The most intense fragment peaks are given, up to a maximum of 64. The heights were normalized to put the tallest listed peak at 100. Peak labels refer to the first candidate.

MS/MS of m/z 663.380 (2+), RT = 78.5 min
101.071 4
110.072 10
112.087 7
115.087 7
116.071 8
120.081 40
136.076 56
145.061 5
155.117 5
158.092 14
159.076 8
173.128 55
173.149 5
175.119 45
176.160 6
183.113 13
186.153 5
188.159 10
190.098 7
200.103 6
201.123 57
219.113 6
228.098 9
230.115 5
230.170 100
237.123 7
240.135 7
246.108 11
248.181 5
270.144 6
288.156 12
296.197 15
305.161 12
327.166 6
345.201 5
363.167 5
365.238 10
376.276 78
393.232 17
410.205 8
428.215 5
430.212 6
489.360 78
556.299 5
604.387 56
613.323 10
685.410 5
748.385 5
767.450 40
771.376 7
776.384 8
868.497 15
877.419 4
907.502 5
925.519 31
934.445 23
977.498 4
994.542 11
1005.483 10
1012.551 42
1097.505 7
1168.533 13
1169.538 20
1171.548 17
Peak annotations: 136.076 immonium Y, 145.061 int SG, 159.076 int GT, 173.128 a_2, 183.113 b_2-H2O, 201.123 b_2, 228.098 int SGT-H2O, 230.170 cleaved tag, 246.108 int SGT, 270.144 int SIS-H2O, 288.156 int SIS, 296.197 b_3-H2O, 376.276 y_1, 489.360 y_2, 604.387 y_3, 767.450 y_4, 868.497 y_5, 907.502 y_6-H2O, 925.519 y_6, 994.542 y_7-H2O, 1012.551 y_7
Shortlist:
#1 LSISGTYDLK[TMT6plex], probability 99%
Modified residues: a TMT 6/10/11-plex tag on K10
Calculated mass: 1324.7441 Da
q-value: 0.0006
Order taken from the database: L1-S2

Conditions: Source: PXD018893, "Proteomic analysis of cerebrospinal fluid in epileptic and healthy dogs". Sample source (organism): Canis lupus familiaris. Conditions of this sample: material: cerebrospinal fluid. Digestion protease: trypsin. Mass spectrometer: Q Exactive Plus.